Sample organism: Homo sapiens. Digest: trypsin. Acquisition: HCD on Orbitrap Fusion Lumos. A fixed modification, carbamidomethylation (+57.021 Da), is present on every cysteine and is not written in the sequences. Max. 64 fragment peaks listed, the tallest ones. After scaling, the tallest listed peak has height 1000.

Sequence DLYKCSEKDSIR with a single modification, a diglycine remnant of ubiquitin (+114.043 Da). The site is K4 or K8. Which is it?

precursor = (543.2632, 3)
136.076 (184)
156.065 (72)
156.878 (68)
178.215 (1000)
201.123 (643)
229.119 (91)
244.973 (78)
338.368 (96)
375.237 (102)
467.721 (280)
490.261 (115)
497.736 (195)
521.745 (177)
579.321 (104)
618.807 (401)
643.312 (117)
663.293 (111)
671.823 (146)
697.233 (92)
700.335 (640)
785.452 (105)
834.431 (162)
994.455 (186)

DLYK(+114.04)CSEKDSIR, modified at K4. Modification at K4 explains y8++ at 497.736, y7 at 834.431 and y8 at 994.455; modification at K8 does not.

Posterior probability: 99%
Fragment assignments:
136.076: imm(Y)
201.123: a2
229.119: b2
375.237: y3
490.261: y4
497.736: y8++
618.807: y9++
700.335: y10++
834.431: y7
994.455: y8